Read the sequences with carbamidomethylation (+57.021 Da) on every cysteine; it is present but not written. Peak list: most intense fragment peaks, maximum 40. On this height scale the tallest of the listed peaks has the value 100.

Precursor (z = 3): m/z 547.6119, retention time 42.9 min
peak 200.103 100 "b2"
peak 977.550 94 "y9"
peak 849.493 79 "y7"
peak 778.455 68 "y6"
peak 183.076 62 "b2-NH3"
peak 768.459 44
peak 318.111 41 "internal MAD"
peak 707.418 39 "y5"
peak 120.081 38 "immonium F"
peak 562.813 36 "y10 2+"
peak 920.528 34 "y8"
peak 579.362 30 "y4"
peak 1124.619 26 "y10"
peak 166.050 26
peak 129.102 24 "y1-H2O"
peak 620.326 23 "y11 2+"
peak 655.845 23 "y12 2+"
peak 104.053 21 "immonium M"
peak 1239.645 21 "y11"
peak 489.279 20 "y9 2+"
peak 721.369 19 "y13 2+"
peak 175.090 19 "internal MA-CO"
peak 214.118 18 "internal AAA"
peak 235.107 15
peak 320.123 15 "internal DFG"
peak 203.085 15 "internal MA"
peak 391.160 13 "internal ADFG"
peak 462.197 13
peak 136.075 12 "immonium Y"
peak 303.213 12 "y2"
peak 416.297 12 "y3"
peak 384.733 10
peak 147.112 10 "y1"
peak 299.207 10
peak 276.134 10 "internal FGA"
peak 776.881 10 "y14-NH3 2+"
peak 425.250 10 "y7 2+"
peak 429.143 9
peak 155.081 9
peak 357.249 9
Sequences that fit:
1. AQMADFGAAAQYLRK (near certain)
Mods: none
Formula: C72H113N21O21S
Monoisotopic mass: 1639.8141 Da
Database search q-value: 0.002
Order not fixed by the main ion series: A1-Q2

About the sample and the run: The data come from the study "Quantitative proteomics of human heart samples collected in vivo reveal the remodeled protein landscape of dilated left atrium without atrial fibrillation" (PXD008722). The sample under study is from Homo sapiens. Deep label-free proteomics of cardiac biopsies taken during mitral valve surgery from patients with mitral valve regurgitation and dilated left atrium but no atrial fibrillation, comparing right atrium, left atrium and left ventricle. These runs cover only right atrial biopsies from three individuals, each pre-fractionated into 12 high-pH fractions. Recorded for this sample: material: right atrium biopsy; clinical group: mitral valve regurgitation; fraction: 11. Peptides were generated by digestion with trypsin. MS/MS on Q Exactive, fragmentation by HCD.